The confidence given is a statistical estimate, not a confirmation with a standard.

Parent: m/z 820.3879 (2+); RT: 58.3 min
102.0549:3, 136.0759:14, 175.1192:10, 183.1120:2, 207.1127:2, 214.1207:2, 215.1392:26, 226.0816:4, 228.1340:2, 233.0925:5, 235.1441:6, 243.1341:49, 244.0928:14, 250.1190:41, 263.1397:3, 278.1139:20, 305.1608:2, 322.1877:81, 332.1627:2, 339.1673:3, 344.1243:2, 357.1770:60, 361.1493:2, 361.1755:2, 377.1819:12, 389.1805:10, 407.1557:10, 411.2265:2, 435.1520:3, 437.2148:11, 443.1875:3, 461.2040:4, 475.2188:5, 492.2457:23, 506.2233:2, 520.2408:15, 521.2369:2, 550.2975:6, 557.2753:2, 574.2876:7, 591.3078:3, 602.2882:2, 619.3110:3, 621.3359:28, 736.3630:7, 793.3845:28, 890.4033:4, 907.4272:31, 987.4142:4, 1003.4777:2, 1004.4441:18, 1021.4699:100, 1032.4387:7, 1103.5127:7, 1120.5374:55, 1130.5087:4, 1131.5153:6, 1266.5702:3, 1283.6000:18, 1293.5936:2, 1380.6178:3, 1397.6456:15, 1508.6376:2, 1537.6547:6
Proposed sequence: LENYVNNGDALDFR
Confidence: firm, 99%
Precursor mass error: -1.6 ppm
Matched intensity: 89%
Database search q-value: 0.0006
Organism: Plasmodium falciparum
Peak annotations: 102.0549 = Imm-E, 136.0759 = Imm-Y, 175.1192 = y1, 214.1207 = internal-VN, 215.1392 = a2, 226.0816 = internal-EN-H2O, 235.1441 = internal-YV-CO, 243.1341 = b2, 244.0928 = internal-EN, 250.1190 = internal-NY-CO, 263.1397 = internal-YV, 278.1139 = internal-NY, 305.1608 = y2-NH3, 322.1877 = y2, 339.1673 = b3-H2O, 357.1770 = b3, 377.1819 = internal-NYV, 407.1557 = internal-ENY, 437.2148 = y3, 492.2457 = a4, 506.2233 = internal-ENYV, 520.2408 = b4, 550.2975 = y4, 602.2882 = b5-NH3, 619.3110 = b5, 621.3359 = y5, 736.3630 = y6, 793.3845 = y7, 890.4033 = y8-NH3, 907.4272 = y8, 1004.4441 = y9-NH3, 1021.4699 = y9, 1103.5127 = y10-NH3, 1120.5374 = y10, 1266.5702 = y11-NH3, 1283.6000 = y11, 1380.6178 = y12-NH3, 1397.6456 = y12

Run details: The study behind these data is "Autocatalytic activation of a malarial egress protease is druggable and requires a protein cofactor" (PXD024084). The origin of the sample is Plasmodium falciparum 3D7. Conditions of this sample: material: schizonts (in human erythrocytes); extract: anti-HA immunoprecipitate, SDS-PAGE gel band; fraction: gel band I. Cleaved with trypsin. MS instrument: Orbitrap Fusion Lumos | fragmentation: HCD.